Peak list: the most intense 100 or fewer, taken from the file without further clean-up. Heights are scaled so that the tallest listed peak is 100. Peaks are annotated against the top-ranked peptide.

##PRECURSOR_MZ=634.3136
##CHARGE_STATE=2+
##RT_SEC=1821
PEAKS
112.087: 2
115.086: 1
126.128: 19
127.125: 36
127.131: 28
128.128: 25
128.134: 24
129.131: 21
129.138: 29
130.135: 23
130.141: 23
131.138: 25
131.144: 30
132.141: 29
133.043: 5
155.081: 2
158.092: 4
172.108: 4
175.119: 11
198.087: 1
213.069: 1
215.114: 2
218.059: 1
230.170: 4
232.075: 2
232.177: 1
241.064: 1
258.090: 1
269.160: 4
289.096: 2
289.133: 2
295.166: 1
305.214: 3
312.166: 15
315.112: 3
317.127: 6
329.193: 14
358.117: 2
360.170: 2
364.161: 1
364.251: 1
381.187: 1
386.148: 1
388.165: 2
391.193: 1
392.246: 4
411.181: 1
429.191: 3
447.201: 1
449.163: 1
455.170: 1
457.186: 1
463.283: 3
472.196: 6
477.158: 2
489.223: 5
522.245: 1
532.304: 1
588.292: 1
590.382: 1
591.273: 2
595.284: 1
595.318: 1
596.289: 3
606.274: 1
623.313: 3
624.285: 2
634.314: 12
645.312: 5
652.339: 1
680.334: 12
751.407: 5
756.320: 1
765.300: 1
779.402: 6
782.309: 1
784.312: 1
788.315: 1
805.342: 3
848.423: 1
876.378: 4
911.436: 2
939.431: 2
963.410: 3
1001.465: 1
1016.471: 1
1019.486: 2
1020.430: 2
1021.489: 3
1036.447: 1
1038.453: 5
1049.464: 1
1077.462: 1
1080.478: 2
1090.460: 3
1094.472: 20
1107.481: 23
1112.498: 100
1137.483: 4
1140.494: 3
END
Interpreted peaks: 175.119 y1 +R, 329.193 y3 +PG, 489.223 y4 +C(cam), 588.292 y5 +V, 645.312 y6 +G, 805.342 y7 +C(cam), 876.378 y8 +A, 392.246 b1 +(tmtpro)-S, 463.283 b2 +A, 623.313 b3 +C(cam), 680.334 b4 +G, 779.402 b5 +V, 939.431 b6 +C(cam), 158.092 y1-NH3, 215.114 y2-NH3, 312.166 y3-NH3, 472.196 y4-NH3, 788.315 y7-NH3, 364.251 a1, 595.318 a3, 652.339 a4, 751.407 a5, 911.436 a6, 634.314 parent(2+), 289.096 int. AC(cam)G, 315.112 int. C(cam)PG, 317.127 int. C(cam)GV, 388.165 int. AC(cam)GV, 477.158 int. C(cam)GVC(cam), 112.087 imm. R-NH3, 133.043 imm. C(cam), 305.214 cleaved tag, 126.128 reporter, 127.125 reporter, 127.131 reporter, 128.128 reporter, 128.134 reporter, 129.131 reporter, 129.138 reporter, 130.135 reporter, 130.141 reporter, 131.138 reporter, 131.144 reporter, 132.141 reporter
Call: (tmtpro)-SAC(cam)GVC(cam)PGR
Confidence: very strong, 99%
Mass error: -0.6 ppm | Backbone bonds with an ion: 7 of 8 | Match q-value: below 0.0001 | From protein: Large ribosomal subunit protein eL34 (Rpl34, Q9D1R9) | Organism: Mus musculus | Observed mass: 1266.613 Da | Order not shown by the fragments: P7-G8

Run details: The sample analysed here came from Mus musculus. Recorded for this sample: material: chondrocytes; extract: total protein (unenriched); fraction: 09. Digest: trypsin. Instrument | Orbitrap Fusion Lumos.